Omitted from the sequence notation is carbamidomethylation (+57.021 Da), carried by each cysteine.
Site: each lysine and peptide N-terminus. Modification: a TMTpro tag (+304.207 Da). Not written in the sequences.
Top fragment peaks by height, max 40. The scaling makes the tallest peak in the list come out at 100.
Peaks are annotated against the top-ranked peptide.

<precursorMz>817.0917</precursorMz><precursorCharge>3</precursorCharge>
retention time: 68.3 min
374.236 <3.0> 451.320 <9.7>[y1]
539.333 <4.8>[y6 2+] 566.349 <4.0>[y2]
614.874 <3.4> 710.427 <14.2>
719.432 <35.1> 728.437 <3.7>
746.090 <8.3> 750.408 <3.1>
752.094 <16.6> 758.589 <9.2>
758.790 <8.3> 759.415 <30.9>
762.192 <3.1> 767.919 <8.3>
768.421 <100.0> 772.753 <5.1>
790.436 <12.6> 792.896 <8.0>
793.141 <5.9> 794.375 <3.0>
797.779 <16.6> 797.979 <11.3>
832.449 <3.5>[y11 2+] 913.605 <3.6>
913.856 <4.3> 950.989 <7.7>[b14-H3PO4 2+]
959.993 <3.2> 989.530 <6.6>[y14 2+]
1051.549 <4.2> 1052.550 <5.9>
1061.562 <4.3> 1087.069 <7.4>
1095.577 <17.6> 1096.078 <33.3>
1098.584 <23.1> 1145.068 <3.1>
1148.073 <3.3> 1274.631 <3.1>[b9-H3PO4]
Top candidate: S(+79.97)NSLNQTNEEIIRDK
Est. probability: 80%
Other candidates: SNS(+79.97)LNQTNEEIIRDK - 5%
The peaks do not settle the modification site.
Protein match: Inner membrane complex protein 1f, putative (PF3D7_1351700, A0A5K1K988) | Protein's organism: Plasmodium falciparum

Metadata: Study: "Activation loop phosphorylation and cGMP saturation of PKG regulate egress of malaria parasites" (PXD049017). Taxonomy: Plasmodium falciparum 3D7. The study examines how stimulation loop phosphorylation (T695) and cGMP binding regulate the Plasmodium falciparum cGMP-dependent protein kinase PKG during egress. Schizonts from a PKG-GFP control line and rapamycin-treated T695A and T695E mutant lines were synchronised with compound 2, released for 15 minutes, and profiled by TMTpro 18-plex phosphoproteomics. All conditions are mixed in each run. Digestion was done with trypsin. Note that the data were acquired on Orbitrap Eclipse with CID fragmentation.